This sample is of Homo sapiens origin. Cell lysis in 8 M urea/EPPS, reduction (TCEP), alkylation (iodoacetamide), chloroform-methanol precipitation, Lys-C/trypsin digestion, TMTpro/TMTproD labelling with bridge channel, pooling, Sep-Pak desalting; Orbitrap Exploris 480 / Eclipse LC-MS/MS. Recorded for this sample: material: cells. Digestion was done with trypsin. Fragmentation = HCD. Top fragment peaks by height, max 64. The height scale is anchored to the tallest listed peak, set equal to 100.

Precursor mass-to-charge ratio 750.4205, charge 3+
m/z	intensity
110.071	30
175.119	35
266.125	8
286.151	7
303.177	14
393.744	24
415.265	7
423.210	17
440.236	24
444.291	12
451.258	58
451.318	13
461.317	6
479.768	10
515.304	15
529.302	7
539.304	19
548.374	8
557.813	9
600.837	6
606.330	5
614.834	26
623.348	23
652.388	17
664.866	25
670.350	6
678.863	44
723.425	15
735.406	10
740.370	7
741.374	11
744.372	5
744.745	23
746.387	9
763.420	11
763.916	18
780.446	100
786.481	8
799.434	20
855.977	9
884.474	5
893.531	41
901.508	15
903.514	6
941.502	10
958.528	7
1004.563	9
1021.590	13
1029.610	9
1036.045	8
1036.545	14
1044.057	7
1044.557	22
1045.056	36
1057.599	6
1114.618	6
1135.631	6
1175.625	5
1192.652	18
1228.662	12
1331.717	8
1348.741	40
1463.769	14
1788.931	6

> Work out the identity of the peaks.
175.119 = y1 | 303.177 = y2 | 440.236 = y3 | 539.304 = y4 | 652.388 = y5 | 723.425 = y6 | 780.446 = y7 | 893.531 = y8 | 1021.590 = y9 | 1135.631 = y10 | 1192.652 = y11 | 1348.741 = y13 | 1463.769 = y14 | 1788.931 = y17 | 461.317 = b1 | 786.481 = b4 | 393.744 = b4++ | 901.508 = b5 | 451.258 = b5++ | 958.528 = b6 | 479.768 = b6++ | 1057.599 = b7 | 529.302 = b7++ | 1114.618 = b8 | 557.813 = b8++ | 1228.662 = b9 | 614.834 = b9++ | 678.863 = b10++ | 735.406 = b11++ | 763.916 = b12++ | 799.434 = b13++ | 855.977 = b14++ | 286.151 = y2-NH3 | 423.210 = y3-NH3 | 763.420 = y7-NH3 | 1004.563 = y9-NH3 | 1175.625 = y11-NH3 | 1331.717 = y13-NH3 | 884.474 = b5-NH3 | 941.502 = b6-NH3 | 670.350 = b10-NH3++ | 744.745 = p-NH3+++ | 266.125 = internal-HQ | 110.071 = Imm-H

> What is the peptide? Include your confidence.
[TMTpro]-RPLDDGVGNQLGALVHQR (0.99)

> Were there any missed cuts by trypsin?
No missed cleavages.